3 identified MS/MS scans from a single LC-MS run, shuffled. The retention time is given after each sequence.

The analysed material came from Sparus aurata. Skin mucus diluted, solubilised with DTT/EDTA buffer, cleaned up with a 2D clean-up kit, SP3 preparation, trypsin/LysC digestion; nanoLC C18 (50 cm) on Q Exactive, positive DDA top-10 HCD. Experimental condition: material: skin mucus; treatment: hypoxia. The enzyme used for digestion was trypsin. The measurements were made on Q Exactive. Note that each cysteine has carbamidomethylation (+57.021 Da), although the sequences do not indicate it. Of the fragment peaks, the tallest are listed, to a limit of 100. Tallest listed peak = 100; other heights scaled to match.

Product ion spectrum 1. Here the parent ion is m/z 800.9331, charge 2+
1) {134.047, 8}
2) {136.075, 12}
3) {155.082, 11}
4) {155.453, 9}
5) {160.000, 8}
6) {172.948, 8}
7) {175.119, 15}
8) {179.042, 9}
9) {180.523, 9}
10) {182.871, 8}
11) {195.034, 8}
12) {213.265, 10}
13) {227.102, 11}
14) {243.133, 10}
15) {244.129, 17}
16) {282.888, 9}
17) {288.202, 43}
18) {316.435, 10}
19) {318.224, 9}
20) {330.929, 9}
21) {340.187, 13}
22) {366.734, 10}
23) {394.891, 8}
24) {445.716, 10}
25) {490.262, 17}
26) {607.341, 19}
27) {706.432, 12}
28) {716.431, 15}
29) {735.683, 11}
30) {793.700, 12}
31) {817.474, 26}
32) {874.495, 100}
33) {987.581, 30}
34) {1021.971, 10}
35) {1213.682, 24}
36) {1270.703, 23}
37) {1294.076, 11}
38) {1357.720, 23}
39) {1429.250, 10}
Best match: SGVSGPELGTILSDLR
Match confidence: 0.99
Interpreted peaks: 155.082: int(GP), 175.119: y1+, 227.102: int(PE), 243.133: int(EL), 244.129: b3+, 288.202: y2+, 340.187: int(PEL), 490.262: y4+, 607.341: y11++, 716.431: y6+, 817.474: y7+, 874.495: y8+, 987.581: y9+, 1213.682: y11+, 1270.703: y12+, 1357.720: y13+
Elution time: 127.3 minutes

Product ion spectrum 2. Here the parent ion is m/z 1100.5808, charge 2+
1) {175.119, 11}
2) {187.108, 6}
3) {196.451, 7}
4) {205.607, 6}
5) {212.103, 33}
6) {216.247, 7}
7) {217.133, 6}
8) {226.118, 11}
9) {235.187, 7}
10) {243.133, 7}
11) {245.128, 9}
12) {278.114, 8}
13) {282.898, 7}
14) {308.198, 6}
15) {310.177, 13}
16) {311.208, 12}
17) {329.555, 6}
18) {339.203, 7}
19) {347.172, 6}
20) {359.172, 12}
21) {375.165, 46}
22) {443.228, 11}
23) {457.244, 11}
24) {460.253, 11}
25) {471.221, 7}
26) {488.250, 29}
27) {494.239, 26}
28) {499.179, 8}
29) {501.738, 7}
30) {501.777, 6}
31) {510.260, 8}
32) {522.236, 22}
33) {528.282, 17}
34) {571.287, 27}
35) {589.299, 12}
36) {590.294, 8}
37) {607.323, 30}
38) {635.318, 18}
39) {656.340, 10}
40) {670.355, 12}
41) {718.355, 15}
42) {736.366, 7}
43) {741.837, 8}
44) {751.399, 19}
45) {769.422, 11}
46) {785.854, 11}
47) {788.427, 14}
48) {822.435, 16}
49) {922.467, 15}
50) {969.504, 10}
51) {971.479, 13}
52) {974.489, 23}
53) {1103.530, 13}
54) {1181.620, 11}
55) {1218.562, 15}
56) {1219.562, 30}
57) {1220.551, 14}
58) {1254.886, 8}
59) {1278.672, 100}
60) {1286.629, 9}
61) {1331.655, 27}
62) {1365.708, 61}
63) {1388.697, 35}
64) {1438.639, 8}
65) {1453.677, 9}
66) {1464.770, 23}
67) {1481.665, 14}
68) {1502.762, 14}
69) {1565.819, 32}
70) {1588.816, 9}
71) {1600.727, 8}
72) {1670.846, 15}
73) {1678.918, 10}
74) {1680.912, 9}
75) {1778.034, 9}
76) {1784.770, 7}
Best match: FPNYLTVSPPISDLQAFYK
Match confidence: 0.90
Interpreted peaks: 217.133: a2+, 245.128: b2+, 308.198: int(PPI), 310.177: y2+, 347.172: int(QAF), 359.172: b3+, 375.165: int(PNY), 457.244: y3+, 460.253: int(LQAF), 488.250: int(PNYL), 494.239: a4+, 522.236: b4+, 528.282: y4+, 589.299: int(PNYLT), 607.323: a5+, 635.318: b5+, 656.340: y5+, 718.355: b6-H2O+, 736.366: b6+, 769.422: y6+, 922.467: b8+, 969.504: y17-H2O++, 971.479: y8+, 1181.620: y10+, 1278.672: y11+, 1365.708: y12+, 1464.770: y13+, 1565.819: y14+, 1678.918: y15+
Elution time: 142.8 minutes

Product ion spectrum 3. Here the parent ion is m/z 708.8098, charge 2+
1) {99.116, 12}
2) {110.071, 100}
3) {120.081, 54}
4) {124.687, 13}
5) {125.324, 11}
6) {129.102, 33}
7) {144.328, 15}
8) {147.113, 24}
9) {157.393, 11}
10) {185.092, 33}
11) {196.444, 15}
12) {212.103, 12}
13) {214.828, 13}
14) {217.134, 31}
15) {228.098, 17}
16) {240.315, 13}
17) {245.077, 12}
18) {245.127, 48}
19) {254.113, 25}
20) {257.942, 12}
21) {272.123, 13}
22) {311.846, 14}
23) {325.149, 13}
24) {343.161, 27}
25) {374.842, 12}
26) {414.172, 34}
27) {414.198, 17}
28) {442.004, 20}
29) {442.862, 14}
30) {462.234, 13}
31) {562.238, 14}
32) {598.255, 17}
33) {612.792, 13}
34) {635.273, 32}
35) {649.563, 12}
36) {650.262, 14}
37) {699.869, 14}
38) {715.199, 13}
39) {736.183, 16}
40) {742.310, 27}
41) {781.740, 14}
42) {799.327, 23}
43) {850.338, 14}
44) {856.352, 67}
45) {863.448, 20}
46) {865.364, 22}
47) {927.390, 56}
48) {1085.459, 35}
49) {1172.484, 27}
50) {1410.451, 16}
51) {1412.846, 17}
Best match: FPSSAAGGSGPSHGSGG
Match confidence: 0.99
Interpreted peaks: 110.071: imm. H, 120.081: imm. F, 185.092: int(PS), 217.134: a2+, 245.127: b2+, 254.113: int(PSS-H2O), 272.123: int(PSS), 343.161: int(PSSA), 414.172: y5+, 414.198: int(PSSAA), 598.255: y7+, 635.273: y16++, 742.310: y9+, 799.327: y10+, 856.352: y11+, 927.390: y12+, 1085.459: y14+, 1172.484: y15+
Elution time: 20.9 minutes